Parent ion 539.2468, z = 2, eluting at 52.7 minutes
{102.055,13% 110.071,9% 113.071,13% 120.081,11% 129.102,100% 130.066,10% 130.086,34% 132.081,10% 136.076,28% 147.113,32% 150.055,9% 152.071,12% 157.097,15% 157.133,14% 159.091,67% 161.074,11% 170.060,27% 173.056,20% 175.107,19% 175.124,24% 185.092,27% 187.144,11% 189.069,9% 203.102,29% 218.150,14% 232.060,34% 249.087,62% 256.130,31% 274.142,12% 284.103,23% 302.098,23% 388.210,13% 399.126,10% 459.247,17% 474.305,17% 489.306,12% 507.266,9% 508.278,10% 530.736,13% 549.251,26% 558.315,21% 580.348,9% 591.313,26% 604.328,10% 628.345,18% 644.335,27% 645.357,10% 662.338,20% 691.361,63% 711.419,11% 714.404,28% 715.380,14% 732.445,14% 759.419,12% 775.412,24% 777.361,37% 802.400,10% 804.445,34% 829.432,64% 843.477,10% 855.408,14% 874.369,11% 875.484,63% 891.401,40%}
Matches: {"WNDLSDEAK": "high, 99%"}
Calculated monoisotopic mass: 1076.4775 Da | Matched intensity: 29% | Bond coverage: 6 of 8 | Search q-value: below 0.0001 | Residues whose order the peaks leave open: S5-E7
Matched peaks:
{102.055,13%[imm(E)] 110.071,9%[n/a] 113.071,13%[n/a] 120.081,11%[n/a] 129.102,100%[y1-H2O] 130.066,10%[n/a] 130.086,34%[y1-NH3] 132.081,10%[n/a] 136.076,28%[n/a] 147.113,32%[y1] 150.055,9%[n/a] 152.071,12%[n/a] 157.097,15%[n/a] 157.133,14%[n/a] 159.091,67%[imm(W)] 161.074,11%[n/a] 170.060,27%[n/a] 173.056,20%[n/a] 175.107,19%[n/a] 175.124,24%[n/a] 185.092,27%[n/a] 187.144,11%[n/a] 189.069,9%[n/a] 203.102,29%[n/a] 218.150,14%[y2] 232.060,34%[n/a] 249.087,62%[n/a] 256.130,31%[n/a] 274.142,12%[n/a] 284.103,23%[b2-NH3] 302.098,23%[n/a] 388.210,13%[n/a] 399.126,10%[b3-NH3] 459.247,17%[n/a] 474.305,17%[n/a] 489.306,12%[n/a] 507.266,9%[n/a] 508.278,10%[n/a] 530.736,13%[parent-NH3 2+] 549.251,26%[y5] 558.315,21%[n/a] 580.348,9%[n/a] 591.313,26%[n/a] 604.328,10%[n/a] 628.345,18%[n/a] 644.335,27%[n/a] 645.357,10%[n/a] 662.338,20%[y6] 691.361,63%[n/a] 711.419,11%[n/a] 714.404,28%[n/a] 715.380,14%[n/a] 732.445,14%[n/a] 759.419,12%[n/a] 775.412,24%[n/a] 777.361,37%[y7] 802.400,10%[n/a] 804.445,34%[n/a] 829.432,64%[n/a] 843.477,10%[n/a] 855.408,14%[n/a] 874.369,11%[n/a] 875.484,63%[n/a] 891.401,40%[y8]}
Likely also present: TTAISDAGLTK (2+), giving b2 203.10; b3 274.14; y5 489.31; y6 604.33; y7 691.36; y8 804.45; y9 875.48

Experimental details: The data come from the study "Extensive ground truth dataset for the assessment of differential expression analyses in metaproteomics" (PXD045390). The proteins were cleaved with trypsin. MS/MS on Orbitrap Exploris 480, fragmentation by HCD.